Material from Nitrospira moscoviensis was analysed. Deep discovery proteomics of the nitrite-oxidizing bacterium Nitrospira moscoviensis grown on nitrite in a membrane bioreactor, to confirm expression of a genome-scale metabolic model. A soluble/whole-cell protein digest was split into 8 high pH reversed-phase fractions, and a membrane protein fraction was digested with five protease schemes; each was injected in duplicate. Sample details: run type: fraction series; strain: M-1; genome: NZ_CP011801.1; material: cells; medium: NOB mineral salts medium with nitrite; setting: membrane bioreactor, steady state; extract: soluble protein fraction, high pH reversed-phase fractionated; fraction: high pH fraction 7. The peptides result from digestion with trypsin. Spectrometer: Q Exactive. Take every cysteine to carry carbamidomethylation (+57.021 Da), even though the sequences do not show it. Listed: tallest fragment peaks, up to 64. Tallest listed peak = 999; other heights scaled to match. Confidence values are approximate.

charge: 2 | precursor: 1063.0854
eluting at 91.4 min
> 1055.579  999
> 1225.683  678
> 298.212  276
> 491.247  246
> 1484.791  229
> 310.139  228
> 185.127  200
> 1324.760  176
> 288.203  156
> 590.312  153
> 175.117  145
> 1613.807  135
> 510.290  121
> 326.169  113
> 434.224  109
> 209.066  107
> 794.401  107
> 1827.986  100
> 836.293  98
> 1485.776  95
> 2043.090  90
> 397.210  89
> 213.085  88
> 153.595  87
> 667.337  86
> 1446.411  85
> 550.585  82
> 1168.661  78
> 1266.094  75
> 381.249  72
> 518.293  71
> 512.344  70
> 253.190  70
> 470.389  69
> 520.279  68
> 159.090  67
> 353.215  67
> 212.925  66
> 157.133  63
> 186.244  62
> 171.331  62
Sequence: LAILTECVGLPVNQVTELR
Conf.: 0.99
Theoretical neutral mass: 2124.1613 Da | Error: -2.4 ppm | Matched intensity: 56% | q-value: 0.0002 | Protein: Multifunctional fusion protein (rplJL, A0A0K2G9H7) | Species: Nitrospira moscoviensis
Assignments: 175.117 = y(1), 288.203 = y(2), 518.293 = y(4), 1055.579 = y(9), 1168.661 = y(10), 1225.683 = y(11), 1324.760 = y(12), 1484.791 = y(13), 1613.807 = y(14), 1827.986 = y(16), 185.127 = b(2), 298.212 = b(3), 512.344 = b(5), 157.133 = a(2)